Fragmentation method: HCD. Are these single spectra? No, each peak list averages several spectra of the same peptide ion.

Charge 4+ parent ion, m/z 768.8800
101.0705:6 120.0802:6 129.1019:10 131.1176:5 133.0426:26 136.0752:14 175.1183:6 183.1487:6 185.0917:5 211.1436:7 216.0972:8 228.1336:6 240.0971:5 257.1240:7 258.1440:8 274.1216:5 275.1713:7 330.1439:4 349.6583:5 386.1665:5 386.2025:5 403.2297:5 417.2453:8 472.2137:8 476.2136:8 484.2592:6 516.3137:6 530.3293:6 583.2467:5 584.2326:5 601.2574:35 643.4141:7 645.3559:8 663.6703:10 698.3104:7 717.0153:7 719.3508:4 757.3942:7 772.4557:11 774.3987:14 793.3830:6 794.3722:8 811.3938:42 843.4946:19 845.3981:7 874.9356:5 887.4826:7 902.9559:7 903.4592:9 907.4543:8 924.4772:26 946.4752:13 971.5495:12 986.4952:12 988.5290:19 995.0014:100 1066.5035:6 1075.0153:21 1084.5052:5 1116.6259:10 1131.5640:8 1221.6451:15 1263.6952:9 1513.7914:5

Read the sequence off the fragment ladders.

For the precursor at m/z 768.8800 in charge state 4+, the neutral mass is 3071.491 Da.

y series | from C-terminus | start H2O + H+ (19.018):
y2 275.1713: +256.1535 = a gap, perhaps K + Q
y3 403.2297: +128.0584 = Q
y4 516.3137: +113.0840 = L/I
y5 645.3559: +129.0422 = E
y6 774.3987: +129.0428 = E
y7 887.4826: +113.0839 = L/I
y8 988.5290: +101.0464 = T
y9 1116.6259: +128.0969 = K
y10 1263.6952: +147.0693 = F
y12 1513.7914: +250.0962 = a gap, perhaps C + F, or S + Y
The last y ion falls 1558.71 short of MH+, which corresponds to residues left unassigned

Here is the b series, read from the N-terminus and starting from a proton (1.007):
b2 216.0972: +215.0899 = a gap, perhaps N + T, or Q + S
b4 472.2137: +256.1165 = maybe Q + Q
b5 601.2574: +129.0437 = E
b6 698.3104: +97.0530 = P
b7 811.3938: +113.0834 = L/I
b8 924.4772: +113.0834 = L/I
b(n) 1084.5052: +160.0280 = a gap, perhaps C + G

Between the cleavages of b 1084.5052 and y 1513.7914, by the precursor mass: 475.21 = residues left unassigned

Sequence with mass gaps: [215.0899 Da][256.1165 Da]EPLL[160.0280 Da][475.21 Da][250.0962 Da]FKTLEELQ[256.1535 Da]. Any L could be I.

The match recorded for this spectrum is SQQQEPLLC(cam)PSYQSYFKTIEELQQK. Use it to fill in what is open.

- SQ: calculated 215.091, observed 215.0899
- QQ: calculated 256.117, observed 256.1165
- C(cam): calculated 160.031, observed 160.0280
- PSYQ: calculated 475.207, observed 475.21
- SY: calculated 250.095, observed 250.0962
- QK: calculated 256.154, observed 256.1535
The peptide's calculated mass is 3071.491 Da.

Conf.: 99%
Assignments: 101.07 imm(Q), 120.08 imm(F), 129.10 y1-18, 133.04 imm(C(cam)), 136.08 imm(Y), 183.15 int PL-28, 185.09 int PS, 211.14 int PL, 216.10 b2, 257.12 int QQ, 258.14 y2-17, 274.12 int LC(cam), 275.17 y2, 386.17 int QQE, 386.20 y3-17, 403.23 y3, 472.21 b4, 476.21 int PSYQ, 484.26 int PLLC(cam), 516.31 y4, 583.25 b5-18, 584.23 b5-17, 601.26 b5, 645.36 y5, 663.67 y16^3+, 698.31 b6, 717.02 y17^3+, 757.39 y12^2+, 774.40 y6, 793.38 b7-18, 794.37 b7-17, 811.39 b7, 887.48 y7, 902.96 y14^2+, 903.46 y14^2+ 13C, 907.45 b8-17, 924.48 b8, 946.48 y15^2+, 986.50 y16-17^2+, 988.53 y8, 995.00 y16^2+, 1066.50 b9-18, 1075.02 y17^2+, 1084.51 b9, 1116.63 y9, 1131.56 y18^2+, 1263.70 y10, 1513.79 y12